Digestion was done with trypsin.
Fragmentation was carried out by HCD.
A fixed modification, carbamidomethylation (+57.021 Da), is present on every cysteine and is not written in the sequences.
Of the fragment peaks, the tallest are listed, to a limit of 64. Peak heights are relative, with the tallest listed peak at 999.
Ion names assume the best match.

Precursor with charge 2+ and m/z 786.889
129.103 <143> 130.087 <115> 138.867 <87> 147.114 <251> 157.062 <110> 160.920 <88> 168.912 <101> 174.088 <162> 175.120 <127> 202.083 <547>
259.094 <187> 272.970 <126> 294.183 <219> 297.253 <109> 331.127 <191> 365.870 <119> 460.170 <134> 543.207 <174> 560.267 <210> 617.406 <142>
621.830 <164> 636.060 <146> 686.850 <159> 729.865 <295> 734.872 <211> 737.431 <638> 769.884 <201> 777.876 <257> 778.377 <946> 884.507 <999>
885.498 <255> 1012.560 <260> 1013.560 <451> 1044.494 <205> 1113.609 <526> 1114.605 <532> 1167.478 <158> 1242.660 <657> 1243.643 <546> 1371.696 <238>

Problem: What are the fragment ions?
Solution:
y1 +K 147.114
y2 +F 294.183
y6 737.431
y7 +F 884.507
y8 +Q 1012.560
y9 +T 1113.609
y10 +E 1242.660
y10^2+ 621.830
y11 +E 1371.696
y12^2+ +S 729.865
b2 +NS 202.083
b3 +E 331.127
b4 +E 460.170
y1-H2O 129.103
y1-NH3 130.087
b5-H2O 543.207
a2 174.088
precursor-NH3^2+ 778.377
int EE 259.094
y9 isotope 1114.605

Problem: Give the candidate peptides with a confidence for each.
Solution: {"NSEETQFSTRVFK": "almost certain"}